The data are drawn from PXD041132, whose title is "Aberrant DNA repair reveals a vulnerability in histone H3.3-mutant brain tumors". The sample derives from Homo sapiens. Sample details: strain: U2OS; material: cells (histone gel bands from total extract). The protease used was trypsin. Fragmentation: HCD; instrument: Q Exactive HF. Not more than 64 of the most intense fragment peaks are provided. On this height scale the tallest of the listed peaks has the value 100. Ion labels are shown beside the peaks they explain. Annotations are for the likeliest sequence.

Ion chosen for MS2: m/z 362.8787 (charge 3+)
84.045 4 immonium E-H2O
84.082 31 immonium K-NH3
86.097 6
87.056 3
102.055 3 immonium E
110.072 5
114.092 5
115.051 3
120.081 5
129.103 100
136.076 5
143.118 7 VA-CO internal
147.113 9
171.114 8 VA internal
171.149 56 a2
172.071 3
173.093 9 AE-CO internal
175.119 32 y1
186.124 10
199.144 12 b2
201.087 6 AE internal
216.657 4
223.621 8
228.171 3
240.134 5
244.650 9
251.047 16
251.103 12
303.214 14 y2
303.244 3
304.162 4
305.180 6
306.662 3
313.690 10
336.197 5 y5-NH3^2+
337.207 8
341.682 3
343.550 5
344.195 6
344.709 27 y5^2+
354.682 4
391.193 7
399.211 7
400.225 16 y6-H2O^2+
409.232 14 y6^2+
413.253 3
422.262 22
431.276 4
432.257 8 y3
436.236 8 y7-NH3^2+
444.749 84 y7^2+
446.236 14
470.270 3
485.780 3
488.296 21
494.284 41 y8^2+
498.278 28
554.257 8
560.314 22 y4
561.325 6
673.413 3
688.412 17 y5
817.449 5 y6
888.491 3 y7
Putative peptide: VVAEKQEKR (90%)
Modifications: none; Calculated monoisotopic mass: 1085.6193 Da; Precursor mass error: -4.6 ppm; Explained intensity: 52%; Bonds covered: 8 of 8; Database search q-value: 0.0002; Source protein: Putative RNA-binding protein Luc7-like 2 (LUC7L2, Q9Y383); Residues: 231-239; Organism: Homo sapiens; Stretches of unproven order: none